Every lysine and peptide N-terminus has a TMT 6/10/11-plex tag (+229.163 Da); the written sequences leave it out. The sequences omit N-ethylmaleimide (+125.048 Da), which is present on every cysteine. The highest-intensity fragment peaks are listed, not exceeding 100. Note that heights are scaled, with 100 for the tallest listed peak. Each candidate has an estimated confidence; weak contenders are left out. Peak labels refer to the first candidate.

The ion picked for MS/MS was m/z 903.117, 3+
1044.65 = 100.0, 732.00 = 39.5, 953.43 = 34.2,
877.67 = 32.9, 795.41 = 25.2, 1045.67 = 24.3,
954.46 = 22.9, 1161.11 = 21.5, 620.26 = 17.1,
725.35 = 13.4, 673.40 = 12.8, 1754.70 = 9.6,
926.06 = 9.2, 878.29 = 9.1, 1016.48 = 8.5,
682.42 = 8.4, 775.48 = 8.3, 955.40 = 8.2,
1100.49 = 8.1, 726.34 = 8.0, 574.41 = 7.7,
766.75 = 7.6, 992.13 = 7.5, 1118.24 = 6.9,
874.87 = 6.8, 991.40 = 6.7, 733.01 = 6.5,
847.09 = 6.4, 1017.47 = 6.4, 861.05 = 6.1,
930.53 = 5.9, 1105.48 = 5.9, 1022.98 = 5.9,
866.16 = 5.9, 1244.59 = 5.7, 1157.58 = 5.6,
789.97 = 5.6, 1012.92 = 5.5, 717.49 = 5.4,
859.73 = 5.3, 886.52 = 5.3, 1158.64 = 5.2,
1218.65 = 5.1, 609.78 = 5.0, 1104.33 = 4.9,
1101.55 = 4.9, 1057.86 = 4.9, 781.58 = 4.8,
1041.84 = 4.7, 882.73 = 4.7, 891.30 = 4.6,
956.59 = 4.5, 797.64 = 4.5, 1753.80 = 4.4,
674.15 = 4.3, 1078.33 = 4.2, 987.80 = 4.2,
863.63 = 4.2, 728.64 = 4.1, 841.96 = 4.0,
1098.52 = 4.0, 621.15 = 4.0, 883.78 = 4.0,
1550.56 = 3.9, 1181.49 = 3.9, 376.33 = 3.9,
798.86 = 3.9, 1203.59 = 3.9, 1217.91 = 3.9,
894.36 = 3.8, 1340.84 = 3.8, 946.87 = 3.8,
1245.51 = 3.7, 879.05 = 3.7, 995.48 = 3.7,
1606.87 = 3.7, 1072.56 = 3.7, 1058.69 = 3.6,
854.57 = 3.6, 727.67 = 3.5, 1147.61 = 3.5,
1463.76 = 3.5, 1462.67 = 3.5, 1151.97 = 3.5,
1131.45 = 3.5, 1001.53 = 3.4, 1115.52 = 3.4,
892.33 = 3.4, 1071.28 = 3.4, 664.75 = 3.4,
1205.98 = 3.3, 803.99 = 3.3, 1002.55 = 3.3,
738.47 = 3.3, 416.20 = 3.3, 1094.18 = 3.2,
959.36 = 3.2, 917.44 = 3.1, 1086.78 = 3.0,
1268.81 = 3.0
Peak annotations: b10^2 = 682.42; b11^2 = 732.00; b12^2 = 775.48; b14^2 = 877.67; b6 = 917.44; b15^2 = 926.06; b7 = 1016.48; b7 13C = 1017.47; b8 = 1147.61; b19^2 = 1161.11; b11 = 1462.67; b11 13C = 1463.76; b13 = 1606.87; b14 = 1753.80
Candidates: {"QTEVETVMSEVSGFPMPQ(deam)LDPR": "65%", "QTEVETVMSEVSGFPMPQLDPR via the M+1 peak": "15%"}
Measured neutral mass: 2706.329 Da

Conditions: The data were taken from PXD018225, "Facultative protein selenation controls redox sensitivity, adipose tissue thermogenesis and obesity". This sample is of Mus musculus origin. Proteins were proteolysed with trypsin. Instrument and fragmentation method: LTQ Orbitrap Velos, CID. Fragment tolerance: 0.5 m/z.